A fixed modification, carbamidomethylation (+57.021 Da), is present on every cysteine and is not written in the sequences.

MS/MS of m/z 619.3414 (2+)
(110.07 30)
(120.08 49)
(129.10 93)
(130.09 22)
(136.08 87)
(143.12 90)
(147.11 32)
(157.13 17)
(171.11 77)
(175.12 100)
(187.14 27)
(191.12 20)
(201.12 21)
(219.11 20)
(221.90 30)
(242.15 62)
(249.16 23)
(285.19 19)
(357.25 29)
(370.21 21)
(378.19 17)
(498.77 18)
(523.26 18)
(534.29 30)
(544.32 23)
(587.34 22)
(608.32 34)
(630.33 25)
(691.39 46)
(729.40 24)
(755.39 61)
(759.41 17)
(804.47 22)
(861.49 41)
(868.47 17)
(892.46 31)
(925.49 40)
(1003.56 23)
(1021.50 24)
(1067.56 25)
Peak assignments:
- 175.12: y1+ +R
- 608.32: y5+
- 755.39: y6+ +F
- 378.19: y6++
- 868.47: y7+ +I
- 925.49: y8+ +G
- 498.77: y9++ +A
- 1067.56: y10+ +A
- 534.29: y10++
- 171.11: b2+ +AV
- 242.15: b3+ +A
- 370.21: b5+ +AG
- 544.32: y5-CH4SO+
- 691.39: y6-CH4SO+
- 804.47: y7-CH4SO+
- 861.49: y8-CH4SO+
- 1003.56: y10-CH4SO+
- 143.12: a2+
- 587.34: precursor-CH4SO++
- 120.08: imm(F)
Assignment: AVAAGIFGTKM(ox)R
Assignment confidence: 99%
Calculated mass: 1236.6649 Da
Mass error: +2.7 ppm
Share of listed intensity explained: 57%
Measured neutral mass: 1236.668 Da

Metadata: Recorded for this sample: organism: Homo sapiens; material: ancient dental calculus; protein fraction: insoluble (GuHCl). The protein sample was treated with trypsin for digestion.